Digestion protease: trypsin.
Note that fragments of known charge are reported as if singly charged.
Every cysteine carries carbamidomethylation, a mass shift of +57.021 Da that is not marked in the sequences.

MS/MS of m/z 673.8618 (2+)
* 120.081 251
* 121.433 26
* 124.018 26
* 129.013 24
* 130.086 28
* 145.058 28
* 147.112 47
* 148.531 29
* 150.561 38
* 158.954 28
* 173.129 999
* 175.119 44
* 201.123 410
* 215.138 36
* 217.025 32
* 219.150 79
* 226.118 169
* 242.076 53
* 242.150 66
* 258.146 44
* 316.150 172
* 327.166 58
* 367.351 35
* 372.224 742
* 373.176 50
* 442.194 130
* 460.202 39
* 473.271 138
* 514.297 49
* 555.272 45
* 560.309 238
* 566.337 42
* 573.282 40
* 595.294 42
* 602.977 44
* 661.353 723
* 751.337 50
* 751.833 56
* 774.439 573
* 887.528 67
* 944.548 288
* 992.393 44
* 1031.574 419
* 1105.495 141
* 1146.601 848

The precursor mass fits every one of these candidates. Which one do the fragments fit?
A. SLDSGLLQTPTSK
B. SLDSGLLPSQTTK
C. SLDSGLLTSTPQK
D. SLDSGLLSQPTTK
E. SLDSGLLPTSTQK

Which one? C, SLDSGLLTSTPQK. Per candidate, the matched b and y ions number 11 for A, 11 for B, 14 for C, 11 for D and 11 for E.

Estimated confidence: 0.99
Ions assigned:
130.086 y1-NH3
147.112 y1
173.129 a2
201.123 b2
215.138 int(LT)
226.118 int(PQ)
258.146 y2-NH3
316.150 b3
327.166 int(TPQ)
372.224 y3
442.194 b5-H2O
460.202 b5
473.271 y4
555.272 b6-H2O
560.309 y5
573.282 b6
661.353 y6
774.439 y7
887.528 y8
944.548 y9
1031.574 y10
1146.601 y11